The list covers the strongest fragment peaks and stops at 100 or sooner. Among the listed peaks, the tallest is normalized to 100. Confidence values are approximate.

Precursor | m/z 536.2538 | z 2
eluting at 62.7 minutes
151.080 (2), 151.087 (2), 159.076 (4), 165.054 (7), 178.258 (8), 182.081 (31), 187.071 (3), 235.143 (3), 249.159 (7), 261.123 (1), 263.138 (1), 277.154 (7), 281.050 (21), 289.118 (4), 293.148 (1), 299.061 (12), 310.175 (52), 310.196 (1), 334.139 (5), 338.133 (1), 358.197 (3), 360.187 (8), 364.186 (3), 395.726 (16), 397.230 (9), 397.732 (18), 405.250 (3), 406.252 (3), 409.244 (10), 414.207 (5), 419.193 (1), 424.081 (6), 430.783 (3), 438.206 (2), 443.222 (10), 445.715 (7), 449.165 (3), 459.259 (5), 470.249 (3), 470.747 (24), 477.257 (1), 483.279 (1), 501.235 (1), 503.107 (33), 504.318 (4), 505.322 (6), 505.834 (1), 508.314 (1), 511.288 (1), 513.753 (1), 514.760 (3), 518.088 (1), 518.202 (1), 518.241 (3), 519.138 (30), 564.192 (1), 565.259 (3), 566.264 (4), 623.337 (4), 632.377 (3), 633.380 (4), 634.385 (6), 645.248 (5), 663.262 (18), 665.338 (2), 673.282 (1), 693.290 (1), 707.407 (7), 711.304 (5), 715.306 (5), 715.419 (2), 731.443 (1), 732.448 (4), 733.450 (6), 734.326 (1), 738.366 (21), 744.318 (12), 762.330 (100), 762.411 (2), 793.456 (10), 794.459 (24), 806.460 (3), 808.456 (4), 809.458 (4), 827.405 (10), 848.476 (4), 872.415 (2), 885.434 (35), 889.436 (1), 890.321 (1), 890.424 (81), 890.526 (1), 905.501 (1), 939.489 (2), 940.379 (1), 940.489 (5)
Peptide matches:
#1 DAFDDVVKY	99%
Modified residues: none
Molecular formula: C49H70N10O17
Share of listed intensity explained: 50%
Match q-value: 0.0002
From protein: Formin-like protein 2 (FMNL2, Q96PY5)
Organism: Homo sapiens
Stretches of unproven order: D1-A2
Assignments:
mz,ion
182.081,y1
310.175,y2
409.244,y3
508.314,y4
623.337,y5
738.366,y6
885.434,y7
443.222,y7^2
187.071,b2
334.139,b3
449.165,b4
564.192,b5
663.262,b6
762.330,b7
890.424,b8
445.715,b8^2
293.148,y2-NH3
645.248,b6-H2O
744.318,b7-H2O
872.415,b8-H2O
159.076,a2

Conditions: The sample material stems from Homo sapiens. Conditions of this sample: material: brain tumor tissue; clinical group: medulloblastoma; extract: HLA class I immunoprecipitation (W6/32). Sample preparation did not include digestion with a protease. Run on Orbitrap Fusion Lumos, fragmented with CID.